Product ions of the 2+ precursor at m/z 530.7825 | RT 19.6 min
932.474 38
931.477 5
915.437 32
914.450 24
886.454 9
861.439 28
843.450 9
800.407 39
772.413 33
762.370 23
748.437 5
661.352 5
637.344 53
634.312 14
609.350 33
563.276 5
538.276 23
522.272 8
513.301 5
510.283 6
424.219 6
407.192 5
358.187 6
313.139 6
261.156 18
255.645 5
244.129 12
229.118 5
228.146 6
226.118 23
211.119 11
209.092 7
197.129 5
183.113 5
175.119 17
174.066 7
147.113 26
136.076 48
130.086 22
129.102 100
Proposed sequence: ARFYVYNK [very high]
Chemical formula: C51H73N13O12 | Calculated mass: 1059.5502 Da | Intensity explained: 66% | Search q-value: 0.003 | Protein: Serine beta-lactamase-like protein LACTB, mitochondrial (LACTB, P83111) | Protein's organism: Homo sapiens | Observed mass: 1059.550 Da | Order taken from the database: A1-R2, F3-Y4
Peak annotations:
m/z 129.102: y1-18
m/z 130.086: y1-17
m/z 136.076: immonium Y
m/z 147.113: y1
m/z 211.119: b2-17
m/z 228.146: b2
m/z 244.129: y2-17
m/z 261.156: y2
m/z 358.187: b3-17
m/z 407.192: y3-17
m/z 424.219: y3
m/z 510.283: a4
m/z 522.272: parent-17^2+
m/z 538.276: b4
m/z 609.350: a5
m/z 637.344: b5
m/z 772.413: a6
m/z 800.407: b6
m/z 886.454: a7
m/z 914.450: b7

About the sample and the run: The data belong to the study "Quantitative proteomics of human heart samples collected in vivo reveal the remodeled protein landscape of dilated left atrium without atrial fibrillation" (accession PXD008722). Species sampled: Homo sapiens. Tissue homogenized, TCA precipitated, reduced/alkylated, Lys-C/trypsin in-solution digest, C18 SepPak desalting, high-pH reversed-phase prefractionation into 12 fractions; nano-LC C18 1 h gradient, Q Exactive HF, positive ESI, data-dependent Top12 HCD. Sample conditions: material: right atrium biopsy; clinical group: mitral valve regurgitation; fraction: 11. Proteins were digested with trypsin. Ions fragmented via HCD.